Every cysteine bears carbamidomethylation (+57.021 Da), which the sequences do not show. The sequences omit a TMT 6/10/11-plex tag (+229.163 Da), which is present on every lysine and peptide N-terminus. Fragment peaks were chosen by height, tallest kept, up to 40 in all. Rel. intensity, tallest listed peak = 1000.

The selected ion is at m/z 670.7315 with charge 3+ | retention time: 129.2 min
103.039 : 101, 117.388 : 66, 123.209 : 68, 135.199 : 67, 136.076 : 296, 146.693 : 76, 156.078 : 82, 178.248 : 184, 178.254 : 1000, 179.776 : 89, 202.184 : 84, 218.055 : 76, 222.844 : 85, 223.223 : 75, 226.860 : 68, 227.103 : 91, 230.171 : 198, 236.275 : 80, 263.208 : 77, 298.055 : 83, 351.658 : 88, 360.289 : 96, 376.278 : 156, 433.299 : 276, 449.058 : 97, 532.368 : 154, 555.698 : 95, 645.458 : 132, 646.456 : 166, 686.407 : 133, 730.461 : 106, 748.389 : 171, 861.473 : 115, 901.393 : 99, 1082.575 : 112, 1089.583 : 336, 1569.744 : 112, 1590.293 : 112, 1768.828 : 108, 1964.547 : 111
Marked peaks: y1 (376.28) | y2 (433.30) | y3 (532.37) | y4 (645.46) | b4 (748.39) | b5 (861.47) | b7 (1089.58) | imm Y (136.08) | whole tag (230.17)
Shortlist:
* EFQNLLDYILVGK, 99%
Molecular formula: C89[13C]8H154N18[15N]2O25 | Error: +6.1 ppm | Cleavages seen: 7 of 12 | Source protein: Aromatic acid exporter family member 1 (Dhaf_2854, B8FXF8) | Position in protein: 273-285 | Protein's organism: Desulfitobacterium hafniense | Measured neutral mass: 2009.173 Da | Residues whose order the peaks leave open: E1-N4, L6-D7, Y8-I9

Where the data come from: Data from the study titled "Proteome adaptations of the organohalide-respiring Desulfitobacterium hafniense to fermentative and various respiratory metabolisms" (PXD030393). Sample: Desulfitobacterium hafniense DCB-2. Protein digestion was performed with trypsin. Run on Orbitrap Fusion Lumos, fragmented with HCD.